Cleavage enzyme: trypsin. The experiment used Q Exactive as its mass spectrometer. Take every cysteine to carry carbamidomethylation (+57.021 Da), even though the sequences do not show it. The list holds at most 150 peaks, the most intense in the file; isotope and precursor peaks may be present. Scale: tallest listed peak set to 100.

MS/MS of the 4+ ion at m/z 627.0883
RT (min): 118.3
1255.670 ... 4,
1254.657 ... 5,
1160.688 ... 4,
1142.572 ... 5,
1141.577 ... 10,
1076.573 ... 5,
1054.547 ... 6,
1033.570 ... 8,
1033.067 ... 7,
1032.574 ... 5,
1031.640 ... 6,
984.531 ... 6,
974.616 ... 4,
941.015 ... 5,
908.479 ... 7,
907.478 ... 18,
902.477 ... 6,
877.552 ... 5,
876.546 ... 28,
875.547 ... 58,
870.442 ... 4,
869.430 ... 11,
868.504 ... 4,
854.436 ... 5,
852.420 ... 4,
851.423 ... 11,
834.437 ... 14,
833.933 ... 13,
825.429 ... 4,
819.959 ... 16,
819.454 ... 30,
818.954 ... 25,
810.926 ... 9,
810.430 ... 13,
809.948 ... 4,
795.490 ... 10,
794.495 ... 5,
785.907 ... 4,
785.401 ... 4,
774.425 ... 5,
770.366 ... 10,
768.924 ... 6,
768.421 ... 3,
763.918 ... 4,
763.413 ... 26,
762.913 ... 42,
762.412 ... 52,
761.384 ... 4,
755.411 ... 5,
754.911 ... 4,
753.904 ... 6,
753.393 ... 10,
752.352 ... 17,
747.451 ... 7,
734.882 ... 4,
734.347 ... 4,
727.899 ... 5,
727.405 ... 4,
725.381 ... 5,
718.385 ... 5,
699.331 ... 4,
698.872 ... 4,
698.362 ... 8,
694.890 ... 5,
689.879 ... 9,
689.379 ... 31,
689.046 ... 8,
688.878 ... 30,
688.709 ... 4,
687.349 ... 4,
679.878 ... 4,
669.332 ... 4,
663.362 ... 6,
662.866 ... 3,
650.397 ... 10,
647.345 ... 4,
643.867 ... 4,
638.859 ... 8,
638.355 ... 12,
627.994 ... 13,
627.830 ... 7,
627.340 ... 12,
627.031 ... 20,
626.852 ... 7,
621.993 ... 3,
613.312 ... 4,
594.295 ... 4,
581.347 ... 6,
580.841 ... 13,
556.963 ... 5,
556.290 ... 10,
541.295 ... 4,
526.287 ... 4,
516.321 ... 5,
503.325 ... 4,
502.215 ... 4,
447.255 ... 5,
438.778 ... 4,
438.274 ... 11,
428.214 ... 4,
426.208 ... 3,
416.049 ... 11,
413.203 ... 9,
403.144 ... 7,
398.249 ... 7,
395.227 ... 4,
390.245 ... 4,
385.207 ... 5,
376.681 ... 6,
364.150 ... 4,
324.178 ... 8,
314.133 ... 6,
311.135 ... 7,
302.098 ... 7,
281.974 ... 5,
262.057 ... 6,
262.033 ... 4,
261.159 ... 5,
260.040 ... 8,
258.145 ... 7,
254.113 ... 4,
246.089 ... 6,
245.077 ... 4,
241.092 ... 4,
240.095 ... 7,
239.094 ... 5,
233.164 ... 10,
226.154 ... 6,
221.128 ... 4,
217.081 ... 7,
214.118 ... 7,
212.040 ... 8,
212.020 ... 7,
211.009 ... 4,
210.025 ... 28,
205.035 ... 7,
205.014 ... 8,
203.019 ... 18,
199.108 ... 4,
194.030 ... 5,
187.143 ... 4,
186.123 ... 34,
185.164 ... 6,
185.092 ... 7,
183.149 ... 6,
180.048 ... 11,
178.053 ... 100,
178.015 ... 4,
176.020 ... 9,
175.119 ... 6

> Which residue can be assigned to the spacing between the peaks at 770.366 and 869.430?
A gap of 99.064 fits valine (V), residue mass 99.068.

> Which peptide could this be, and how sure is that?
VASPSPSGSVLFTDEGVPKFLSRK (very strong)

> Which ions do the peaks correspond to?
  258.145 b3
  302.098 int(DEG)
  364.150 int(FTD)
  390.245 y3
  403.144 int(TDEG)
  428.214 int(PSGSV)
  438.274 y7^2+
  438.778 y7^2+ isotope
  447.255 int(SVLF)
  503.325 y4
  516.321 y9^2+
  541.295 int(PSGSVL)
  580.841 y10^2+
  581.347 y10^2+ isotope
  638.355 y11^2+
  638.859 y11^2+ isotope
  650.397 y5
  679.878 y12-18^2+
  688.709 y19^3+
  688.878 y12^2+
  689.046 y19^3+ isotope
  689.379 y12^2+ isotope
  689.879 y12^2+ 2nd isotope
  752.352 b9-18
  762.412 y13^2+
  762.913 y13^2+ isotope
  763.413 y13^2+ 2nd isotope
  763.918 y13^2+ 3rd isotope
  770.366 b9
  809.948 y14-18^2+
  818.954 y14^2+
  819.454 y14^2+ isotope
  819.959 y14^2+ 2nd isotope
  851.423 b10-18
  852.420 b10-18 isotope
  869.430 b10
  875.547 y7
  876.546 y7 isotope
  877.552 y7 2nd isotope
  974.616 y8
  1031.640 y9
  1160.688 y10

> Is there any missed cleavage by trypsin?
2, located after K19 and R23.

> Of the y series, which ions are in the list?
y3, y4, y5, y7, y8, y9, y10, y11, y12, y13, y14 and y19.

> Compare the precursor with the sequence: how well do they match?
The m/z calculates to 627.0891, so the error is -1.4 ppm.

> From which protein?
Isoform 2 of NADH dehydrogenase [ubiquinone] flavoprotein 3, mitochondrial (NDUFV3, P56181-2, Homo sapiens), residues 96 to 119.